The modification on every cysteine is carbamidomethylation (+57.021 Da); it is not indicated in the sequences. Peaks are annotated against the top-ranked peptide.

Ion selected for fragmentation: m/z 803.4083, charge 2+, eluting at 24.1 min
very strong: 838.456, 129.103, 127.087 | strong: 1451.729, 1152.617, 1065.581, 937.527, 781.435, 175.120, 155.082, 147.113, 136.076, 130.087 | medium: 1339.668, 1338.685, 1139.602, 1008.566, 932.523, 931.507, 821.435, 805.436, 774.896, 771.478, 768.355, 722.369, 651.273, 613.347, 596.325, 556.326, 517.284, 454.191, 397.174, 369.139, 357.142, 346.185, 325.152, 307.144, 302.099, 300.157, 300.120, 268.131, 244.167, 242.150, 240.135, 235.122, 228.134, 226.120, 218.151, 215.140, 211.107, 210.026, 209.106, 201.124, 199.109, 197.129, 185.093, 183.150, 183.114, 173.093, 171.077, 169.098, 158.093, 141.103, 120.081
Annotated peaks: 127.087 -> a2, 141.103 -> internal-PA-CO, 155.082 -> b2, 158.093 -> y1-NH3, 169.098 -> internal-PA, 171.077 -> internal-P[Oxidation]G, 175.120 -> y1, 183.114 -> internal-PP[Oxidation]-CO, 211.107 -> internal-PP[Oxidation], 226.120 -> internal-GPA, 228.134 -> internal-GAV, 240.135 -> a3, 268.131 -> b3, 300.120 -> internal-P[Oxidation]GE, 307.144 -> b4-H2O, 325.152 -> b4, 346.185 -> y3, 397.174 -> internal-PP[Oxidation]GE, 454.191 -> b5, 556.326 -> y5, 613.347 -> y6, 651.273 -> b8-H2O, 768.355 -> b9, 774.896 -> y17 2+, 781.435 -> y8, 821.435 -> y9-NH3, 838.456 -> y9, 937.527 -> y10, 1008.566 -> y11, 1065.581 -> y12, 1152.617 -> y13, 1338.685 -> y15, 1451.729 -> y16
Putative IDs:
1. GPP[Oxidation]GESGAVGPAGPIGNR	90%
PTMs: oxidation on P3
Error: +7.1 ppm
Explained intensity: 63%
Bonds covered: 14 of 17
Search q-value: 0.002
Source protein: Collagen type I alpha 2 chain (COL1A2, H0VHD0)
Species: Cavia porcellus
Observed mass: 1604.802 Da
Residues whose order the peaks leave open: P11-A12, P14-I15, G16-N17

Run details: The study covers Rattus norvegicus and Cavia porcellus. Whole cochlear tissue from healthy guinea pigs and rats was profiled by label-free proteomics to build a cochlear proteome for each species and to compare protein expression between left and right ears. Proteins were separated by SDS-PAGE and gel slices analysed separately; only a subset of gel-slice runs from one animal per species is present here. Sample details: run type: fraction series; material: cochlea (whole tissue); health: healthy; extract: SDS-PAGE in-gel trypsin digest; fraction: gel slice 4. The peptides result from digestion with trypsin. Instrument and fragmentation method: Q Exactive, HCD.